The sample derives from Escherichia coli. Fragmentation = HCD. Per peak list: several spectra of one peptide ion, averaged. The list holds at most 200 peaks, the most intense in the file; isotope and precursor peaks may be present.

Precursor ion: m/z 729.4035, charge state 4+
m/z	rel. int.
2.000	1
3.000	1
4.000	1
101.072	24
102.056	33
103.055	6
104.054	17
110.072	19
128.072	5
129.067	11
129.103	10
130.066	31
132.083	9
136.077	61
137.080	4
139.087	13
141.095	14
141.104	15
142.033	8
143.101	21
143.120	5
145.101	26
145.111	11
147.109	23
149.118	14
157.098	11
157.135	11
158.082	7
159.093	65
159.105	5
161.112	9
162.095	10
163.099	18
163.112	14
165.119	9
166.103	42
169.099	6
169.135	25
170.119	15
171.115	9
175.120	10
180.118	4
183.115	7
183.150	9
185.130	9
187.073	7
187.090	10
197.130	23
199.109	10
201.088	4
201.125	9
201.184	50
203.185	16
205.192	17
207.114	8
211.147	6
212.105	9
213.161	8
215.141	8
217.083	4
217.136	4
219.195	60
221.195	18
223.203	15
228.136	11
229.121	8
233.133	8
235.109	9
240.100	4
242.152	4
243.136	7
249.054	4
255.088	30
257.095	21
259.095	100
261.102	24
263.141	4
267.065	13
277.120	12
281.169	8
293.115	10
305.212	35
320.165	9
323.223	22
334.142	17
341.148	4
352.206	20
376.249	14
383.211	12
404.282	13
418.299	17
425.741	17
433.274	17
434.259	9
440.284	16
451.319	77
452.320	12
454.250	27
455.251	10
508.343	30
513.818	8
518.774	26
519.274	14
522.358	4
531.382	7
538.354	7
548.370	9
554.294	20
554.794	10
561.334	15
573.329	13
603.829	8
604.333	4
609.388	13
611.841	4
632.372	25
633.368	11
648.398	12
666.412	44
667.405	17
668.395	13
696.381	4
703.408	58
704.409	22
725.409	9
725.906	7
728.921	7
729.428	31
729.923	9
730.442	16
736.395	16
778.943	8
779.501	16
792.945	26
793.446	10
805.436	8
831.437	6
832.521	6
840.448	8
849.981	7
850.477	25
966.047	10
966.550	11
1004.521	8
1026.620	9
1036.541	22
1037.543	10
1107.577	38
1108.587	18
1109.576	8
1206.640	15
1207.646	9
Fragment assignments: [(101.07, "imm. Q"), (102.06, "imm. E"), (136.08, "imm. Y"), (137.08, "imm. Y isotope"), (159.09, "imm. W"), (228.14, "internal GAV"), (242.15, "internal AIG"), (305.21, "tag ion"), (334.14, "internal FEG"), (383.21, "internal PVW"), (433.27, "b1"), (451.32, "y1"), (452.32, "y1 isotope"), (454.25, "internal PVWA"), (455.25, "internal PVWA isotope"), (508.34, "y2"), (561.33, "b3"), (609.39, "y3"), (632.37, "b4"), (633.37, "b4 isotope"), (648.40, "y4-H2O"), (666.41, "y4"), (667.41, "y4 isotope"), (703.41, "b5"), (704.41, "b5 isotope"), (779.50, "y5"), (832.52, "y6-H2O"), (850.48, "b6"), (1036.54, "b8"), (1037.54, "b8 isotope"), (1107.58, "b9"), (1108.59, "b9 isotope"), (1109.58, "b9 2nd isotope"), (1206.64, "b10"), (1207.65, "b10 isotope")]
Likeliest peptide: (itraq8)-QGAAAFEGAVIAYEPVWAIGTGK(itraq8) (high, 99%)
PTMs: an iTRAQ 8-plex tag on the N-terminus and an iTRAQ 8-plex tag on K23 | Chemical formula: C121[13C]14H208N32[15N]2O37 | Theoretical neutral mass: 2913.5850 Da | Bond coverage: 13 of 22 | Source protein: Triosephosphate isomerase (tpiA, P0A858) | Position in protein: 154-176 | Taxon: Escherichia coli